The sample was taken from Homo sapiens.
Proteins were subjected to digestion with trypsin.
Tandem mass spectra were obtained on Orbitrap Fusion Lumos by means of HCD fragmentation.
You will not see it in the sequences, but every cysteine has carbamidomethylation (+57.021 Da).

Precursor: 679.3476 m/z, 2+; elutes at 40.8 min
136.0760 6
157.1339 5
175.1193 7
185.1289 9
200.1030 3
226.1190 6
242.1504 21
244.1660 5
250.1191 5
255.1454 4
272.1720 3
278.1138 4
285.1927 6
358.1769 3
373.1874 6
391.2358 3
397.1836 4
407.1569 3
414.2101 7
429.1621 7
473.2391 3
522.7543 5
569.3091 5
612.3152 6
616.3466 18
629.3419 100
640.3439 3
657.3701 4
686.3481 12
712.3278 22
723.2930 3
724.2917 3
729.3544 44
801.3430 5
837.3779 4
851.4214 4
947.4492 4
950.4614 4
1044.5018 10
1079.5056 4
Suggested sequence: [Carbamyl]-RVDTVDPPYPR - 35%
Matched peaks:
ion	m/z
Y immonium	136.0760
y(1)	175.1193
y(2)-NH3	255.1454
y(2)	272.1720
internal PPY	358.1769
b(3)-NH3	397.1836
b(3)	414.2101
y(5)-NH3	612.3152
y(5)	629.3419
b(6)-NH3	712.3278
b(6)	729.3544